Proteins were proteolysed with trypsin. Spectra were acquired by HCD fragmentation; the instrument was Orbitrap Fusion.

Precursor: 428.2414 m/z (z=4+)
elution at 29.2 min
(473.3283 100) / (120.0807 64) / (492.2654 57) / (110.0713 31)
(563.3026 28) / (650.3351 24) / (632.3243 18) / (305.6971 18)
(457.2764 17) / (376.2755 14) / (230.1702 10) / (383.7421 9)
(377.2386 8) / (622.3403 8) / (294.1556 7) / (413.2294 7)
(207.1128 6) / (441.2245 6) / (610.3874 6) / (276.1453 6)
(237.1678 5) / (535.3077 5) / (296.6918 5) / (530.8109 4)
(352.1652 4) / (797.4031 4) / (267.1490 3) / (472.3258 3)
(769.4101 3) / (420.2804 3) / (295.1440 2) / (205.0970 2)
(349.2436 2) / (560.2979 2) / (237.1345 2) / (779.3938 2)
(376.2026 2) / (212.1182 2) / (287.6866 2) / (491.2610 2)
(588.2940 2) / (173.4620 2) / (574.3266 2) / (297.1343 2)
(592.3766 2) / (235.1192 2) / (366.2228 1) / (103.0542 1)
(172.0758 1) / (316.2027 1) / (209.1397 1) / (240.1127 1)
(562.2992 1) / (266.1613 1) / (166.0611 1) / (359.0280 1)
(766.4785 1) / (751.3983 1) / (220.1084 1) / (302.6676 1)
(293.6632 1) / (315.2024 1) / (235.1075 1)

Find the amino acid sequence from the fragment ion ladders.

The 4+ precursor ion, m/z 428.2414, has neutral mass 1708.936 Da.

y series read C-terminus first; origin at water plus a proton (19.018):
y1 376.2755: +357.2577 = K(+229.16)
y2 473.3283: +97.0528 = P
y3 610.3874: +137.0591 = H
y ion 766.4785: +156.0911 = a gap consistent with R, or G + V
Going from the last y ion to the whole peptide (MH+): 943.47 = a gap, not read here

From the N-terminus, the b series, with one proton (1.007) as its origin:
b1 377.2386: +376.2313 = F with the terminal +229.16
b2 492.2654: +115.0268 = D
b3 563.3026: +71.0372 = A
b4 650.3351: +87.0325 = S
b5 797.4031: +147.0680 = F

Joining the ladders at b 797.4031 and y 766.4785: 147.07 = F

The steps fix [TMT6plex]-FDASFF(156.0911 Da)HPK[TMT6plex], where a mass stands for residues that they leave open.

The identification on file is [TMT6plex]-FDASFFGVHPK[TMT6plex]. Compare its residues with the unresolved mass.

GV weighs 156.090, for the gap of 156.0911.
Its calculated mass is 1708.934 Da, and the precursor gives 1708.936.

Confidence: 0.99
Peak assignments:
376.2755,y1
473.3283,y2
237.1678,y2++
610.3874,y3
305.6971,y3++
766.4785,y5
383.7421,y5++
457.2764,y6++
530.8109,y7++
574.3266,y8++
377.2386,b1
492.2654,b2
563.3026,b3
650.3351,b4
797.4031,b5
592.3766,y3-H2O
632.3243,b4-H2O
779.3938,b5-H2O
349.2436,a1
535.3077,a3
622.3403,a4
769.4101,a5
205.0970,int(FG)
207.1128,int(SF-CO)
209.1397,int(VH-CO)
235.1075,int(SF)
235.1192,int(HP)
237.1345,int(VH)
267.1490,int(FF-CO)
294.1556,int(GVH)
295.1440,int(FF)
352.1652,int(FFG)
441.2245,int(FGVH)
110.0713,H immonium
120.0807,F immonium
230.1702,intact tag